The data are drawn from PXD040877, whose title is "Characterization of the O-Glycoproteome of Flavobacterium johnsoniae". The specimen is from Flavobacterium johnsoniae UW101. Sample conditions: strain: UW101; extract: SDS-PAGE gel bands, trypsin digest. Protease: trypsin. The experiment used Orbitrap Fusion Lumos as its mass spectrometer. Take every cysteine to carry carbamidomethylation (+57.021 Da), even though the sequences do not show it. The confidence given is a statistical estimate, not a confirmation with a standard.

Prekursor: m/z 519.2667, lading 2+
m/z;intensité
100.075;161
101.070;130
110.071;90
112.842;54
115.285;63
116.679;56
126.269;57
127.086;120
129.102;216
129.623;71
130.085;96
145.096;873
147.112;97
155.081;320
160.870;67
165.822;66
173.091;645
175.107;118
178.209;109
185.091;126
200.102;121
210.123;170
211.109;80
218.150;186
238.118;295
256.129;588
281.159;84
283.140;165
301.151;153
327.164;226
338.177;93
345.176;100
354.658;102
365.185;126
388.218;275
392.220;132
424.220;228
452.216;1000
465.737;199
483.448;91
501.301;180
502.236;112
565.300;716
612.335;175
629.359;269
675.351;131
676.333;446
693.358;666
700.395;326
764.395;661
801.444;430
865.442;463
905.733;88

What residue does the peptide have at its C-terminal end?
Lysine (K).

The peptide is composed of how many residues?
It contains 10 residues.

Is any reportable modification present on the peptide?
Yes, it bears oxidation on M8.

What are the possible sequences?
ATTAQISM(ox)AK
Confidence: high, 99%

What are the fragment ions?
imm. Q	101.070
y1-18	129.102
y1-17	130.085
a2	145.096
y1	147.112
b2-18	155.081
b2	173.091
int(AQ)	200.102
y2	218.150
b3-18	256.129
int(TAQ-18)	283.140
int(TAQ)	301.151
b4-18	327.164
y6-18(2+)	338.177
b4	345.176
y3	365.185
y4-64	388.218
y8-18(2+)	424.220
y4	452.216
y5-64	501.301
y5	565.300
y6-64	629.359
y6-18	675.351
y6-17	676.333
y6	693.358
y7-64	700.395
y7	764.395
y8-64	801.444
y8	865.442

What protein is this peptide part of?
glutaryl-CoA dehydrogenase (ETF) (Fjoh_1290, A5FKE5), residues 319 to 328.

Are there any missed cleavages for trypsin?
Zero missed sites.